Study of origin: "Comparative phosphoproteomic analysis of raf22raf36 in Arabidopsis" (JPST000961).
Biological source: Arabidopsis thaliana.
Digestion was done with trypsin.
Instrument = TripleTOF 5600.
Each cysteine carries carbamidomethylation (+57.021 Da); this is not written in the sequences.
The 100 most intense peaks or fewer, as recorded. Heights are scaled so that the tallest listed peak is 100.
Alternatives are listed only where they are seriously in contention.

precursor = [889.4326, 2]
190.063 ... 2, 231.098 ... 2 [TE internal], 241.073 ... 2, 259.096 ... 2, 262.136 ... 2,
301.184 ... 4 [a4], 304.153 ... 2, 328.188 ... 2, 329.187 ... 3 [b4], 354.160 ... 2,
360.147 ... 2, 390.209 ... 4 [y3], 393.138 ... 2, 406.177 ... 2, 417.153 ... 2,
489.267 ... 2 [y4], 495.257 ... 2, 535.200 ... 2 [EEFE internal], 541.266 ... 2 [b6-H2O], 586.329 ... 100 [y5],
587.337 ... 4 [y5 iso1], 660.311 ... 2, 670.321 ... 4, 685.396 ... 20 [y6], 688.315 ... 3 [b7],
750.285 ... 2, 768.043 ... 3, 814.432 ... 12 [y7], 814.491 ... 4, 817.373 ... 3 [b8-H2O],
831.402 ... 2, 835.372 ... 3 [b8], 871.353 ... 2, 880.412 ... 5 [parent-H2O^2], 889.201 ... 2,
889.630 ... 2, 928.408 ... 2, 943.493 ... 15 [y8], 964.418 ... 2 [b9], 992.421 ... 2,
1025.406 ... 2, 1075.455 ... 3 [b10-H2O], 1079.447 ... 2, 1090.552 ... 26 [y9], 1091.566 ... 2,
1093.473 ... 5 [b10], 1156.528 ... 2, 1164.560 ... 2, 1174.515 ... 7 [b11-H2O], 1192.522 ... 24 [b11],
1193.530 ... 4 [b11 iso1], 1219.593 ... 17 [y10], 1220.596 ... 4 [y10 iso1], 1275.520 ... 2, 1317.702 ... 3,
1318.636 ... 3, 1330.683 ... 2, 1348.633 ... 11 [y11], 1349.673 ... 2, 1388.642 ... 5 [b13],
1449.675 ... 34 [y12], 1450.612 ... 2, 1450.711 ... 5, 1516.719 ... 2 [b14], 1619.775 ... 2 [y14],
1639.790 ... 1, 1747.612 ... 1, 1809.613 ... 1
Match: GTGITEEFEEVPVQSR
Conf.: firm
PTMs: none | Elemental formula: C76H120N20O29 | Calculated monoisotopic mass: 1776.8530 Da | Mass error: -1.3 ppm | Backbone bonds with an ion: 12 of 15 | Measured neutral mass: 1776.851 Da